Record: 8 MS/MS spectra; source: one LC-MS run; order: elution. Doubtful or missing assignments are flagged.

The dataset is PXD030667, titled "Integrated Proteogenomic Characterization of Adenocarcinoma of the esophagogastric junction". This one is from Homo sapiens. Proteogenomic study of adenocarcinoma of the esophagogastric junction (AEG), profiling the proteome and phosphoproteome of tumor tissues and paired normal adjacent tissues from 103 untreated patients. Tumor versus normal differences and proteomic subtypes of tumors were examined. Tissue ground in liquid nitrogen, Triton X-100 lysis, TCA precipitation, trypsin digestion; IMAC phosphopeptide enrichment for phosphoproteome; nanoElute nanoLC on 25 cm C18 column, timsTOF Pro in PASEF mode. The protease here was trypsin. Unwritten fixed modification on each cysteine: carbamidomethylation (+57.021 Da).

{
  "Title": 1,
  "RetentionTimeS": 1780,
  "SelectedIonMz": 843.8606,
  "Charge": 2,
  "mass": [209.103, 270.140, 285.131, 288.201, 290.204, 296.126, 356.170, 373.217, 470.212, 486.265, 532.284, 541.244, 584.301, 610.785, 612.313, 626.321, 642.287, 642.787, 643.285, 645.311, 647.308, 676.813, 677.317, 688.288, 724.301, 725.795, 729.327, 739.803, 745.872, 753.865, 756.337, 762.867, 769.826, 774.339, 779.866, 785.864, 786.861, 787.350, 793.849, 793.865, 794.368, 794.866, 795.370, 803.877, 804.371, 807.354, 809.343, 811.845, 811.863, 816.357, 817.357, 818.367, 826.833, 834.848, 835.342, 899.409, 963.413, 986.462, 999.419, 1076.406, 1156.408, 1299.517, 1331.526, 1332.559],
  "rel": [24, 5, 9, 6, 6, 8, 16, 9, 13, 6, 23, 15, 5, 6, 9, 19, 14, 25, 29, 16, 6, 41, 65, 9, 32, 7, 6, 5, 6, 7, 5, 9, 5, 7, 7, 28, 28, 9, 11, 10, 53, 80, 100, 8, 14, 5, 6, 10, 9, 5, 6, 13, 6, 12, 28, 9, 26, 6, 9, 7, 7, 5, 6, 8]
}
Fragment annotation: y3 at 373.217 | y6 at 724.301 | y8 at 999.419 | y11 at 1331.526 | y12^2+ at 739.803 | b2 at 209.103 | b3 at 356.170 | b4 at 470.212 | b5 at 541.244 | b6 at 688.288 | b7 at 835.342 | b8 at 963.413 | y6-98 at 626.321 | b7-18 at 817.357 | b8-64 at 899.409 | a7 at 807.354 | prec-98^2+ at 794.866 | prec-18^2+ at 834.848 | prec-98^2+ 13C at 795.370
Best match: AHFNAM[Oxidation]FQPSS[Phospho]PTR [medium, 75%]; alternatively AHFNAM[Oxidation]FQPS[Phospho]SPTR [very low, 25%]

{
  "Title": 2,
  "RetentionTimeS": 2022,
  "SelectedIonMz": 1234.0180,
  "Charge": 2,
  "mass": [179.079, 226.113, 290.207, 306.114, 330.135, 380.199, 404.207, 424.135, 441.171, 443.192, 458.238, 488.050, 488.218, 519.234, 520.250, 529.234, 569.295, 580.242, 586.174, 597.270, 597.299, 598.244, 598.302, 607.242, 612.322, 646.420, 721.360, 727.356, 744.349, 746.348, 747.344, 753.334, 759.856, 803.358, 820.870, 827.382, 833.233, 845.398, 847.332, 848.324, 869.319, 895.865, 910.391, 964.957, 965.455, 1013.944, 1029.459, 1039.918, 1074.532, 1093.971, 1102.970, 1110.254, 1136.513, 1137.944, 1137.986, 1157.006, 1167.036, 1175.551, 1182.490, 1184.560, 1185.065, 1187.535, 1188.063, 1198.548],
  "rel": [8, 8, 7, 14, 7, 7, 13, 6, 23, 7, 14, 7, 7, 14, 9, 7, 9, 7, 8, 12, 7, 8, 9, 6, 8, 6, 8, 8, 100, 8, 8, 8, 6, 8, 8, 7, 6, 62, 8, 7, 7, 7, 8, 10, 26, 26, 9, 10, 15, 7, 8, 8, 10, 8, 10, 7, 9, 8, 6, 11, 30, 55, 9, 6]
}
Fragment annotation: y3 at 404.207 | y4 at 519.234 | y6 at 744.349 | y7 at 845.398 | y13^2+ at 721.360 | y18^2+ at 1013.944 | b5 at 441.171 | y7-18 at 827.382 | y18-98^2+ at 964.957 | b7-18 at 607.242 | internal PGQSQV at 597.299 | internal PQDQE at 598.244
Best match: [Gln->pyro-Glu]-QGGSQPSSFS[Phospho]PGQSQVTPQDQEK [low, 45%]; alternatively [Gln->pyro-Glu]-QGGSQPSSFSPGQS[Phospho]QVTPQDQEK [very low, 25%]; alternatively [Gln->pyro-Glu]-QGGSQPS[Phospho]SFSPGQSQVTPQDQEK [very low, 10%]; alternatively [Gln->pyro-Glu]-QGGSQPSS[Phospho]FSPGQSQVTPQDQEK [very low, 5%]

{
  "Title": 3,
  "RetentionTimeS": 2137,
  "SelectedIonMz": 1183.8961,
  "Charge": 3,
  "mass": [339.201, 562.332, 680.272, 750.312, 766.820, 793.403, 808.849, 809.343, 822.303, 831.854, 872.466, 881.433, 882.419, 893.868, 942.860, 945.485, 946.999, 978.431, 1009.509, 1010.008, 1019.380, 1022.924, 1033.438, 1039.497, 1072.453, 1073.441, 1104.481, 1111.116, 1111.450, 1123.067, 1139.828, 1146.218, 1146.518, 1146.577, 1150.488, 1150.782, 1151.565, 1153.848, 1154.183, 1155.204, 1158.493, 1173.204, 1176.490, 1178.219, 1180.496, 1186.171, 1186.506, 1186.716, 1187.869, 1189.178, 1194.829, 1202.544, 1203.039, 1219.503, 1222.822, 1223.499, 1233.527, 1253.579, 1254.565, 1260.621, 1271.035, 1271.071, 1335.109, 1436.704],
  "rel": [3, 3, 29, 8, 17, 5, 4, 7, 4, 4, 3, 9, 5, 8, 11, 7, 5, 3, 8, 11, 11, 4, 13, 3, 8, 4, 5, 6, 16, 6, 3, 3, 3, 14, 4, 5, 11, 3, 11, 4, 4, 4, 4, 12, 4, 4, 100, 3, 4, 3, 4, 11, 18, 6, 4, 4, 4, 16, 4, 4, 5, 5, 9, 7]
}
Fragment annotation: y6 at 680.272 | y9 at 1033.438 | y10 at 1104.481 | y11 at 1219.503 | y14^2+ at 766.820 | y22^2+ at 1202.544 | y25^2+ at 1335.109 | b9 at 881.433 | b12 at 1146.577 | b19^2+ at 945.485 | b20^2+ at 1009.509 | prec-17^3+ at 1178.219 | internal LQP at 339.201 | b20^2+ 13C at 1010.008 | y22^2+ 13C at 1203.039
Best match: EDAAPTKPAPPAPPPPQNLQPESDAPQQPGSS[Phospho]PR [low, 45%]; alternatively EDAAPTKPAPPAPPPPQNLQPESDAPQQPGS[Phospho]SPR [very low, 15%]

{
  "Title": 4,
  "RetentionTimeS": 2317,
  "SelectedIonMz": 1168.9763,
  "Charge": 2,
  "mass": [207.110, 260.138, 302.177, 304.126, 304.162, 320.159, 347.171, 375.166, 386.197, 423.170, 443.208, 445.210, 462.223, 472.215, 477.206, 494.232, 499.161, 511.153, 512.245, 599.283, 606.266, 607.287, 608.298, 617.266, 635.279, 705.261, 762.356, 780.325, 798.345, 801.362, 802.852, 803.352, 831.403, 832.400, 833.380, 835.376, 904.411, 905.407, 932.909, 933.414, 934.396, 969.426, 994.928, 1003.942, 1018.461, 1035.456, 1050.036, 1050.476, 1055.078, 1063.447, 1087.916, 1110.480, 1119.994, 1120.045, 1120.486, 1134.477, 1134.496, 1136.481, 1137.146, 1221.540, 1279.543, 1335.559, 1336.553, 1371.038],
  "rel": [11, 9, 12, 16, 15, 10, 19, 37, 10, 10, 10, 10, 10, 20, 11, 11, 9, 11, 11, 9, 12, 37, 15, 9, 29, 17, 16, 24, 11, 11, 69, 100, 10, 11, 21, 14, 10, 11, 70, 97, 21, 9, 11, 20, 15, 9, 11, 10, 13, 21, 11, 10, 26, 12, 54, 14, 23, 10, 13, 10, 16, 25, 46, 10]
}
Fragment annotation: y2 at 304.162 | y7 at 780.325 | y10 at 1063.447 | y11 at 1134.477 | y14 at 1335.559 | y17^2+ at 802.852 | y19^2+ at 932.909 | b3-98 at 304.126 | b4-98 at 375.166 | b5-98 at 472.215 | b6-98 at 635.279 | b8-98 at 833.380 | b9-98 at 904.411 | b11-98 at 1018.461 | prec-98^2+ at 1119.994 | y17^2+ 13C at 803.352 | b9-98 13C at 905.407 | y19^2+ 13C at 933.414
Best match: S[Phospho]FSAPYPTAGGSAGPEACSSAER [medium, 80%]; alternatively SFS[Phospho]APYPTAGGSAGPEACSSAER [very low, 20%]

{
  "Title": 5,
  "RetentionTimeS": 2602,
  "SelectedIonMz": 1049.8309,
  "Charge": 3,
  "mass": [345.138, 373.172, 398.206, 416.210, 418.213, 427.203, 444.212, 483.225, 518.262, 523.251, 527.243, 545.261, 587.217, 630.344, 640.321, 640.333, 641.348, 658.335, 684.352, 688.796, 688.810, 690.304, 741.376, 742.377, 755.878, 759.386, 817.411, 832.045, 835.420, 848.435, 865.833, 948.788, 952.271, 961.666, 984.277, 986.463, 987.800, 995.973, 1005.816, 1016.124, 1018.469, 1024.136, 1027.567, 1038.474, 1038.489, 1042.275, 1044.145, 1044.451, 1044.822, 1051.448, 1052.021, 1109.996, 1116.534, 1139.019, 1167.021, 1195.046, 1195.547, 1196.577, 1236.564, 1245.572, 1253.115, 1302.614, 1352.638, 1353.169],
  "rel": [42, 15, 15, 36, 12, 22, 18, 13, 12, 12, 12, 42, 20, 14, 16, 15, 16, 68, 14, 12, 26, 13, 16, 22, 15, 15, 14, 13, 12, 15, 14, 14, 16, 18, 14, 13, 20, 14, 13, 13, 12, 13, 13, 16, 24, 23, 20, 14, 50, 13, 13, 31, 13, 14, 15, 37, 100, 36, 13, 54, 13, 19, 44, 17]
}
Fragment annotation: y20^2+ at 1109.996 | y22^2+ at 1195.046 | y23^2+ at 1245.572 | y25^2+ at 1352.638 | b4 at 345.138 | b5 at 444.212 | b6 at 545.261 | b7 at 658.335 | b8 at 759.386 | y9-18^2+ at 483.225 | y19-17^2+ at 1044.451 | y23-98^2+ at 1196.577 | y23-18^2+ at 1236.564 | y24-98^2+ at 1253.115 | y26-98^2+ at 1353.169 | b6-18 at 527.243 | b7-18 at 640.333 | b8-18 at 741.376 | b26-18^2+ at 1302.614 | a7 at 630.344 | prec-17^3+ at 1044.145 | internal TDGV at 373.172 | y22^2+ 13C at 1195.547
Best match: ATDGVTLTGINQTGDQSLPS[Phospho]KPSSVSSYEK [very low, 20%]; alternatively ATDGVTLTGINQTGDQSLPSKPS[Phospho]SVSSYEK [very low, 10%]; alternatively ATDGVTLTGINQTGDQSLPSKPSS[Phospho]VSSYEK [very low, 10%]; alternatively ATDGVTLTGINQTGDQS[Phospho]LPSKPSSVSSYEK [very low, 10%]

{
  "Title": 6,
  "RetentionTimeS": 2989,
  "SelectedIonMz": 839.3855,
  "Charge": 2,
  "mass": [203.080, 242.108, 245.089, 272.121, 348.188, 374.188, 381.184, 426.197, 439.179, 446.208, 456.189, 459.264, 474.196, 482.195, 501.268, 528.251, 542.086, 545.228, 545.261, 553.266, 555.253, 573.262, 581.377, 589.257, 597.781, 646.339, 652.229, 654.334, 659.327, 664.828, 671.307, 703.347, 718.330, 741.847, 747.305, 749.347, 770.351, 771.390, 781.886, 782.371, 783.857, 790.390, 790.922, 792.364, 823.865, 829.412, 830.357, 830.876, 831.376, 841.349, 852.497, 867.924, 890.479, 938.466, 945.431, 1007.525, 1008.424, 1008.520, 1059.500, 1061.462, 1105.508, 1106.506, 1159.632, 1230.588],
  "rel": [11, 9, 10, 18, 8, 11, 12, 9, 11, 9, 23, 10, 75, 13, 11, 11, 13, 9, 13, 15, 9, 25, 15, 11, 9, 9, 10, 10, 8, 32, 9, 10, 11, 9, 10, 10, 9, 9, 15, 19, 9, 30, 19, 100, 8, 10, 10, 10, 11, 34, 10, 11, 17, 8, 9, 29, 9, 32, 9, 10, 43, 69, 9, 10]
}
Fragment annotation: y4 at 482.195 | y10 at 1105.508 | b3 at 272.121 | b5 at 474.196 | b6 at 573.262 | y10-98 at 1007.525 | b5-18 at 456.189 | b6-18 at 555.253 | prec-98^2+ at 790.390 | prec-17^2+ at 830.876 | prec-17^2+ 13C at 831.376 | y10-98 13C at 1008.520
Best match: SPSMAVPSPGWVAS[Phospho]PK [fairly high, 90%]
Explained intensity: 30%
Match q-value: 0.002

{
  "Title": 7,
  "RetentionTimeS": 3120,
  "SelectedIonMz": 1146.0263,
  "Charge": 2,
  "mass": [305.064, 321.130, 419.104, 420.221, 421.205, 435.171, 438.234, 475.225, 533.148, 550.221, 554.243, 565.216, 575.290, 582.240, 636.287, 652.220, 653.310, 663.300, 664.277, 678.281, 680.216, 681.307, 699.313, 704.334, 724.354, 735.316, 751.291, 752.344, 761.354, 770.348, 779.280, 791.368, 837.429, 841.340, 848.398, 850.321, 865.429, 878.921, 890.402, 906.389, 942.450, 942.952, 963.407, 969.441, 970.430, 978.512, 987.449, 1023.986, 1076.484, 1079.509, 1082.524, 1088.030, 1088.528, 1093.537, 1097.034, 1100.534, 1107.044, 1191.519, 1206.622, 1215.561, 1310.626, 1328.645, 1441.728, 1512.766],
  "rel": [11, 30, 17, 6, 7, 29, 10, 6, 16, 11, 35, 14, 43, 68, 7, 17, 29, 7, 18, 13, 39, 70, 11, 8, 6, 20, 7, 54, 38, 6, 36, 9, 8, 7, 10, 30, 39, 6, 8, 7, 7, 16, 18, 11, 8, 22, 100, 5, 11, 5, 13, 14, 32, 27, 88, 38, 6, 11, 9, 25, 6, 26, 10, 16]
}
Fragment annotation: y3 at 438.234 | y4 at 575.290 | y5 at 704.334 | y6 at 761.354 | y7 at 890.402 | y8 at 987.449 | y9 at 1100.534 | y10 at 1215.561 | y11 at 1328.645 | y12 at 1441.728 | y13 at 1512.766 | b2 at 305.064 | b3 at 419.104 | b4 at 533.148 | b5 at 680.216 | b6 at 779.280 | b7 at 850.321 | b8 at 963.407 | b9 at 1076.484 | b10 at 1191.519 | y3-18 at 420.221 | y3-17 at 421.205 | y8-18 at 969.441 | y8-17 at 970.430 | y9-18 at 1082.524 | y11-18 at 1310.626 | b3-98 at 321.130 | b4-98 at 435.171 | b5-98 at 582.240 | b6-98 at 681.307 | b7-98 at 752.344 | b8-98 at 865.429 | b9-98 at 978.512 | b10-98 at 1093.537 | b11-98 at 1206.622 | b17-98^2+ at 942.450 | b18-98^2+ at 1023.986 | a5 at 652.220 | a6 at 751.291 | prec-98^2+ at 1097.034 | internal NNFV at 475.225 | internal PEGEH at 550.221 | internal PEGEHQ at 678.281
Best match: S[Phospho]HNNFVAILDLPEGEHQYK [high, 99%]
Explained intensity: 80%
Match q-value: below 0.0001

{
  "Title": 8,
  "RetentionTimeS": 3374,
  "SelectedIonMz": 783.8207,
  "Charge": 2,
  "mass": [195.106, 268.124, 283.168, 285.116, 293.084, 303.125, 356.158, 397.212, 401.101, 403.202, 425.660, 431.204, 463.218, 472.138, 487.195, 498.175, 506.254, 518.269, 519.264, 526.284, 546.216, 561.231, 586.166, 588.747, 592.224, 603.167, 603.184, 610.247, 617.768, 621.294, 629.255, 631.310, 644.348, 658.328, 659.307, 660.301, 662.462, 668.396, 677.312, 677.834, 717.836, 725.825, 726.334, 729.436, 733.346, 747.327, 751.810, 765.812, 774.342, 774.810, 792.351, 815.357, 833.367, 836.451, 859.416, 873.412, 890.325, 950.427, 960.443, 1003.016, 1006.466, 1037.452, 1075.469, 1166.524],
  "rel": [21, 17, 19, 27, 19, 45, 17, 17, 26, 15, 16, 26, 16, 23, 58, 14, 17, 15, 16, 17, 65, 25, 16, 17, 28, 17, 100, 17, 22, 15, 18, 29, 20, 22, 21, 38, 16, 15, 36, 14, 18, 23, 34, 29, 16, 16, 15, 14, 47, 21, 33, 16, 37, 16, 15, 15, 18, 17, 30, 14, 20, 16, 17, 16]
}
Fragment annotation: y3 at 401.101 | y4 at 472.138 | y5 at 603.184 | y8 at 890.325 | b6 at 677.312 | b11 at 1166.524 | y3-98 at 303.125 | y8-98 at 792.351 | b6-18 at 659.307 | b8-18 at 833.367 | prec-18^2+ at 774.810
Best match: IDFDSVSSIMASS[Phospho]Q [medium, 80%]; alternatively IDFDSVSSIMAS[Phospho]SQ [very low, 10%]